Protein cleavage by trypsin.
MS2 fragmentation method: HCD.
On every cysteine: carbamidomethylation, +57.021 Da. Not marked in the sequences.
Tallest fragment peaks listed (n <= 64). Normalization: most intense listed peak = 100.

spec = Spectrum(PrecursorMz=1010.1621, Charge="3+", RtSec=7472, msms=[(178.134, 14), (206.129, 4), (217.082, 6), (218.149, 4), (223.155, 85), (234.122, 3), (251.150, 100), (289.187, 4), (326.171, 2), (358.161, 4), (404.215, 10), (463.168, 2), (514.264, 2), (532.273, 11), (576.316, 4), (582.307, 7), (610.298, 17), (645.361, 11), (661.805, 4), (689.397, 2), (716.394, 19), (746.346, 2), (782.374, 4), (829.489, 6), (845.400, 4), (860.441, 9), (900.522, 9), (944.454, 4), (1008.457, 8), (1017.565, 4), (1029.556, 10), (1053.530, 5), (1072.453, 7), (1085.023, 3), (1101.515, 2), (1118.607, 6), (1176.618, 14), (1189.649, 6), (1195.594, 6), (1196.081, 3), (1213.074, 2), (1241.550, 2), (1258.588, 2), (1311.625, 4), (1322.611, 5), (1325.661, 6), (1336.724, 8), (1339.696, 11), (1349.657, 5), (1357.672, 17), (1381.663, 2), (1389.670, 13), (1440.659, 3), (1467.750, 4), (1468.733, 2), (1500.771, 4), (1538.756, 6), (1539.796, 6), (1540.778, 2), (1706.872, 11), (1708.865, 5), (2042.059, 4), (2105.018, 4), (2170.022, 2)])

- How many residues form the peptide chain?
  The peptide has 27 residues.

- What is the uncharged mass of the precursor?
  3027.464 Da. Working: subtract the proton mass 1.00728 from the m/z, then multiply by 3.

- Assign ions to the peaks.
  218.149 -> y2 | 289.187 -> y3 | 404.215 -> y4 | 532.273 -> y5 | 645.361 -> y6 | 716.394 -> y7 | 829.489 -> y8 | 900.522 -> y9 | 1029.556 -> y10 | 1176.618 -> y11 | 1339.696 -> y12 | 1467.750 -> y13 | 1706.872 -> y16 | 1085.023 -> y20++ | 1389.670 -> y25++ | 251.150 -> b2 | 576.316 -> b5 | 860.441 -> b7 | 1322.611 -> b11 | 661.805 -> b11++ | 845.400 -> b15++ | 514.264 -> y5-H2O | 1357.672 -> y25-CH4SO++ | 223.155 -> a2 | 326.171 -> PLD internal | 463.168 -> PM[Oxidation]AM[Oxidation] internal | 610.298 -> PLDFH internal

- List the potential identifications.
  HLPLDFHPM[Oxidation]AM[Oxidation]PAAQYFEAIALQDAAK [99%]
Further peaks fit a co-eluting peptide: IEDYYFATSQLAQTTLR, 2+, precursor 1010.51. Ions: 358.161 -> b3 | 689.397 -> y6 | 1017.565 -> y9 | 1189.649 -> y11 | 1336.724 -> y12